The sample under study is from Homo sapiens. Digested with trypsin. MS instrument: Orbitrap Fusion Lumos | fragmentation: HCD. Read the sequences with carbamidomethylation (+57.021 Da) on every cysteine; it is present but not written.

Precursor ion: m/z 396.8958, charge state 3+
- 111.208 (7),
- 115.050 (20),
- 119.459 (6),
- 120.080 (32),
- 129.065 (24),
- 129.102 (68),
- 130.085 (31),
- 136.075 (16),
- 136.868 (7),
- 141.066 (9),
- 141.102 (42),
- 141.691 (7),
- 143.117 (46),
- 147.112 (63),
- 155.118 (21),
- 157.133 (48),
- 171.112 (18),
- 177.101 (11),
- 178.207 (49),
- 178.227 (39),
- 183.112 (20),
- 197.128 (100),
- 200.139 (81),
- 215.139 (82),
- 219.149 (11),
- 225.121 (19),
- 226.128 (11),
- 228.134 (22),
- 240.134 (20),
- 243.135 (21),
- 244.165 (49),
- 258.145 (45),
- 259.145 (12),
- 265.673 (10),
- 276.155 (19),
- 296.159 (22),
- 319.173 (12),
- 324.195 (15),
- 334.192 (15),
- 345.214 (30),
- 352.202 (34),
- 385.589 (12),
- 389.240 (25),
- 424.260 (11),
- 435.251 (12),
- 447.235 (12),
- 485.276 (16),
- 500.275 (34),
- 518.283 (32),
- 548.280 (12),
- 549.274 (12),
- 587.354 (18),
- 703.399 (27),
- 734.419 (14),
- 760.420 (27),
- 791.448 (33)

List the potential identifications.
NIGLGFK[+114.0429]TPK 99%

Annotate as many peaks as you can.
120.08 F immonium; 129.10 y1-H2O; 130.09 y1-NH3; 147.11 y1; 200.14 a2; 228.13 b2; 244.17 y2; 345.21 y3; 447.24 int. GFK[+114.0429]; 548.28 int. GFK[+114.0429]T; 587.35 y4; 734.42 y5; 791.45 y6

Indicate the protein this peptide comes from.
Small ribosomal subunit protein uS17 (RPS11, P62280), residues 39 to 48.